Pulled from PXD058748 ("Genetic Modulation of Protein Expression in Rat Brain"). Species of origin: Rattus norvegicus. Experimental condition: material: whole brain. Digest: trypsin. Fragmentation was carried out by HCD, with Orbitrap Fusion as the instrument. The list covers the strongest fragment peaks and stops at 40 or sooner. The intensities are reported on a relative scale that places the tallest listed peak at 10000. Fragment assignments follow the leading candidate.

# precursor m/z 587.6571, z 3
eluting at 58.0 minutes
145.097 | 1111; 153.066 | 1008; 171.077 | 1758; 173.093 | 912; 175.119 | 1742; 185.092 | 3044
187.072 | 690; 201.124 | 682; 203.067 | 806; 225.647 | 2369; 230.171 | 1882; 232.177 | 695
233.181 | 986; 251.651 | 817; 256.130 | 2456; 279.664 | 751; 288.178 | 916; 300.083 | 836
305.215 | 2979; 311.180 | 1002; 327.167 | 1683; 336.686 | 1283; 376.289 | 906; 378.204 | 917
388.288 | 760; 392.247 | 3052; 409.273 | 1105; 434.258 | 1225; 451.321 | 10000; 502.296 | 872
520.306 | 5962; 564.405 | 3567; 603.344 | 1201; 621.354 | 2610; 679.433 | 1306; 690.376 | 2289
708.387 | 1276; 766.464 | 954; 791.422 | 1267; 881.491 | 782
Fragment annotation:
- 451.321: y1
- 520.306: b2
- 564.405: y2
- 392.247: b1
- 305.215: tag ion
- 621.354: b3
- 690.376: b4-H2O
- 679.433: y3
- 708.387: b4
- 791.422: b5-H2O
- 603.344: b3-H2O
- 145.097: internal TA-CO
- 766.464: y4
- 173.093: internal TA
- 502.296: b2-H2O
- 203.067: internal DS
- 881.491: y5
- 187.072: internal AD
Peptide: [TMTpro]-SQTSTADSDLK[TMTpro]
Conf.: 0.99
Could also be: none close
Modified residues: a TMTpro tag on the N-terminus and a TMTpro tag on K11
Molecular formula: C61[13C]14H127N15[15N]4O28
Monoisotopic mass: 1759.9449 Da
Error: +2.6 ppm
Bond coverage: 9 of 10
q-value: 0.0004
Taxon: Rattus norvegicus